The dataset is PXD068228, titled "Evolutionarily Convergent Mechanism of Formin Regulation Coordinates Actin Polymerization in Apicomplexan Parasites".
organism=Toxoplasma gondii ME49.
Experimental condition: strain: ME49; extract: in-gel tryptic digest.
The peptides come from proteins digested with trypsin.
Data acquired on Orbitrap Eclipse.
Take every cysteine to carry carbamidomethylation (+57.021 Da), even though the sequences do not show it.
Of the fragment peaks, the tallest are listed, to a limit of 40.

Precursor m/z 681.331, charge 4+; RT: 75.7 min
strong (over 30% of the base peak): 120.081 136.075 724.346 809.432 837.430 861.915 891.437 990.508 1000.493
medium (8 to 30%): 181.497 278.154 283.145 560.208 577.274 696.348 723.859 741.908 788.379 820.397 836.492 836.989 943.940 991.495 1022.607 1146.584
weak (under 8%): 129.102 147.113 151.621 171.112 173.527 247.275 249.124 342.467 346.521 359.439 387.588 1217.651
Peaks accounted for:
| m/z | ion |
|---|---|
| 147.113 | y1 |
| 278.154 | y2 |
| 820.397 | y7 |
| 891.437 | y8 |
| 990.508 | y9 |
| 1146.584 | y11 |
| 1217.651 | y12 |
| 723.859 | y14(2+) |
| 788.379 | y15(2+) |
| 861.915 | y16(2+) |
| 577.274 | b5 |
| 724.346 | b6 |
| 837.430 | b7 |
| 1000.493 | b8 |
| 129.102 | y1-H2O |
| 696.348 | a6 |
| 809.432 | a7 |
| 171.112 | internal-VA |
| 120.081 | imm. F |
| 136.075 | imm. Y |
Peptide candidates:
* RAEGYFIYFEDNAGVVANNKGEMK (prob. 99%)
Formula: C121H180N32O38S; Theoretical neutral mass: 2721.2857 Da; Cleavages seen: 13 of 23; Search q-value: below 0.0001; From protein: Ribosomal protein RPL23 (RPL23, A0A125YJR7); Precursor neutral mass: 2721.295 Da